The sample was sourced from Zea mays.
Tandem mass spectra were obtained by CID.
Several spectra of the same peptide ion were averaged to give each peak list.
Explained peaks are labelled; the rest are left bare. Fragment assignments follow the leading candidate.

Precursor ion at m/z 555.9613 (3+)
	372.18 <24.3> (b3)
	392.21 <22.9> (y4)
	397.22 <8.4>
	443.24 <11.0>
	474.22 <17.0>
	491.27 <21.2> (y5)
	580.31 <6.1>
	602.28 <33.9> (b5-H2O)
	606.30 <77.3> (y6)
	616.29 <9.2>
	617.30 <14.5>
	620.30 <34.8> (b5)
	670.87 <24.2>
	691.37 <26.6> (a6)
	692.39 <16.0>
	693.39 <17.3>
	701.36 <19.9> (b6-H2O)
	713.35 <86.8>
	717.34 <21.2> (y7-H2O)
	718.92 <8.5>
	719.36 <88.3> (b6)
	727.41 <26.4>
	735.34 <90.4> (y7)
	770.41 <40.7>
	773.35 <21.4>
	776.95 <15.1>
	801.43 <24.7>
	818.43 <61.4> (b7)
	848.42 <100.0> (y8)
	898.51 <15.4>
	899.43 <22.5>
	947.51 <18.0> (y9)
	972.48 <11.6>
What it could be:
- KNEFTVVLEDVSTGK - firm, 99%
Modified residues: none
Elemental formula: C73H120N18O26
Intensity explained: 62%
Cleavages seen: 8 of 14
Order taken from the database: K1-E3, F4-T5, S12-K15